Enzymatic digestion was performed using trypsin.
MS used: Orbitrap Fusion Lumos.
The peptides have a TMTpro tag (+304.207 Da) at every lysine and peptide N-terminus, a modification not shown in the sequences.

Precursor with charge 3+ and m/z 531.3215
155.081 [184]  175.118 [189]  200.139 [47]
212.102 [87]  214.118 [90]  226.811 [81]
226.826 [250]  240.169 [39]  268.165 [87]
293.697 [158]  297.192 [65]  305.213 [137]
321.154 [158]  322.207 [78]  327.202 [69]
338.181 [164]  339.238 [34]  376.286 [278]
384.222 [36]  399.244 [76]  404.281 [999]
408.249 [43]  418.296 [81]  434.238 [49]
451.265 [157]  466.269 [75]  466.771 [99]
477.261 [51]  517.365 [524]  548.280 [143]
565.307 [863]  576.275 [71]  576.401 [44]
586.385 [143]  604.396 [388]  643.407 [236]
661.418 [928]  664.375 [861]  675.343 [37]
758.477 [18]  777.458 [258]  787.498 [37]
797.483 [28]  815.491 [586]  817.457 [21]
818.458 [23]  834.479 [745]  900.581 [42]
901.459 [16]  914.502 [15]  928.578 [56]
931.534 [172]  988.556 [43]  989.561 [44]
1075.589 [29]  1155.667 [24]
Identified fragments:
404.281,b1+
661.418,b4+
565.307,y4+
664.375,y5+
834.479,y7+
815.491,b6+
517.365,b2+
604.396,b3+
376.286,a1+
777.458,y6+
643.407,b4-H2O+
175.118,y1+
155.081,int. GP
931.534,y8+
338.181,y2+
321.154,y2-NH3+
451.265,y3+
548.280,y4-NH3+
586.385,b3-H2O+
305.213,whole tag
214.118,int. VN
268.165,int. PGL
212.102,int. GPG
466.269,y8++
327.202,int. LVN
928.578,b7+
434.238,y3-NH3+
989.561,y9+ M+1
576.401,a3+
988.556,y9+
900.581,a7+
787.498,a6+
384.222,int. GLVN
1075.589,y10+
797.483,b6-H2O+
817.457,y7-NH3+
758.477,b5+
914.502,y8-NH3+
Top hit: VLSGPGLVNLYR
Certainty: 0.99
Next best: none close
Molecular formula: C67[13C]7H123N17[15N]2O19; Intensity explained: 88%; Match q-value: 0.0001; Neutral mass: 1590.943 Da